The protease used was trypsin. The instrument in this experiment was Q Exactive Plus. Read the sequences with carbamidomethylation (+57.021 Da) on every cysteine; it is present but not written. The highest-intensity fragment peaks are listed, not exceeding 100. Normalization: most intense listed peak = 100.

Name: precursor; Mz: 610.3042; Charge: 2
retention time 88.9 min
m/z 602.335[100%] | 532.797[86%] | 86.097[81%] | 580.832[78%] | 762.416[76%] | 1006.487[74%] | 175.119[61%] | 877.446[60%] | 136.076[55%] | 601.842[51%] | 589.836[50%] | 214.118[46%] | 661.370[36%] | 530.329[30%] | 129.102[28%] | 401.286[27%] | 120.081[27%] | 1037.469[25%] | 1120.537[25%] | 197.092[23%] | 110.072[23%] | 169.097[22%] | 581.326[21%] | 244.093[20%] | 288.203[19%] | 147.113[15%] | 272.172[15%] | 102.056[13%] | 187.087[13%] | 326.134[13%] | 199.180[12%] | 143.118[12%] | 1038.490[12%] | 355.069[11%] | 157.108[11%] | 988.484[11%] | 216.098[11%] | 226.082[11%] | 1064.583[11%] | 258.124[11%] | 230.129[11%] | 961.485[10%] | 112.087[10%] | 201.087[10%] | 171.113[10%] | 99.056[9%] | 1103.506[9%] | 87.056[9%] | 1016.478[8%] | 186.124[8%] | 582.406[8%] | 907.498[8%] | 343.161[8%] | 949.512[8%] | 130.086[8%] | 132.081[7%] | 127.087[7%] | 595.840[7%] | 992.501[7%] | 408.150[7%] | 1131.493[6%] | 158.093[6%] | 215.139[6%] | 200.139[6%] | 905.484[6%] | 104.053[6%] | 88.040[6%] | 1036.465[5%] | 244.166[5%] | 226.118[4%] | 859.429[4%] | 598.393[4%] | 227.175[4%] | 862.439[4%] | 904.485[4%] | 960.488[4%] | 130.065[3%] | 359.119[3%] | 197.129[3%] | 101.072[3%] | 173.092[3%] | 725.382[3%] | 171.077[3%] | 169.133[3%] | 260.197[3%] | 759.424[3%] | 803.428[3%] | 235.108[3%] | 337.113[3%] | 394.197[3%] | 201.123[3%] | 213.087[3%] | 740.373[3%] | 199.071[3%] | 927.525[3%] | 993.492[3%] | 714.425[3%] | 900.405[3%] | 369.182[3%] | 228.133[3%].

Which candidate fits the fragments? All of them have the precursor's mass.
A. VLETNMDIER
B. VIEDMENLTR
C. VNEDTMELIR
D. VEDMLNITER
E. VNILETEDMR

C (VNEDTMELIR). Compare the matched b and y ions: 2 for A, 2 for B, 11 for C, 2 for D and 4 for E.

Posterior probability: 0.99
Peaks accounted for: 86.097 [Imm-L/I], 87.056 [Imm-N], 88.040 [Imm-D], 102.056 [Imm-E], 104.053 [Imm-M], 112.087 [Imm-R-17], 157.108 [y1-18], 158.093 [y1-17], 175.119 [y1], 186.124 [a2], 197.092 [b2-17], 214.118 [b2], 288.203 [y2], 326.134 [b3-17], 343.161 [b3], 359.119 [internal NED], 401.286 [y3], 530.329 [y4], 661.370 [y5], 762.416 [y6], 859.429 [y7-18], 877.446 [y7], 988.484 [y8-18], 1006.487 [y8], 1103.506 [y9-17], 1120.537 [y9]